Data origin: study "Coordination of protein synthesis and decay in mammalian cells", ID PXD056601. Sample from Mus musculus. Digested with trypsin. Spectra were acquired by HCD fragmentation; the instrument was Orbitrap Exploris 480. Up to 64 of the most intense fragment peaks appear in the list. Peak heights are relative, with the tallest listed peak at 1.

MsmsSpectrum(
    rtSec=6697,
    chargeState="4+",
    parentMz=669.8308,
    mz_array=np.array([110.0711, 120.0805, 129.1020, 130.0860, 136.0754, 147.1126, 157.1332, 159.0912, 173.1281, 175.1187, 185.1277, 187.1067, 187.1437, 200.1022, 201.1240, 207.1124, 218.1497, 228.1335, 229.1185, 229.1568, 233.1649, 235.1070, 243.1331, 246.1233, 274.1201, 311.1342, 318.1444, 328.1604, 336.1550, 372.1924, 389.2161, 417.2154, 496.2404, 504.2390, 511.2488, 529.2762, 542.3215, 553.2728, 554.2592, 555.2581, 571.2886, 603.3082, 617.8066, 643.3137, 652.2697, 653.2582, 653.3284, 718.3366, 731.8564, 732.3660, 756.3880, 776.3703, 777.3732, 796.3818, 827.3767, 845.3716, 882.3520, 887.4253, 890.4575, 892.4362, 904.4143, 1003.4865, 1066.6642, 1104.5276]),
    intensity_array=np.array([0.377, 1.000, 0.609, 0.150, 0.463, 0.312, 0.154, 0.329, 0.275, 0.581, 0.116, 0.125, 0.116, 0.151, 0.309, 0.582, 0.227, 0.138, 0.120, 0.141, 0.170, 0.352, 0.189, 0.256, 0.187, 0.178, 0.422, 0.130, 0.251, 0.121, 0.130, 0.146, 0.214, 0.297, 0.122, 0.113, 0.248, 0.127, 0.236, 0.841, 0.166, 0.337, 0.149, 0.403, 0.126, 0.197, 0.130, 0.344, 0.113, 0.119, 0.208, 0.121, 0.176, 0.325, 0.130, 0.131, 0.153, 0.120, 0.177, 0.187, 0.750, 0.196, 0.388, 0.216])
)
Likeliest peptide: not identified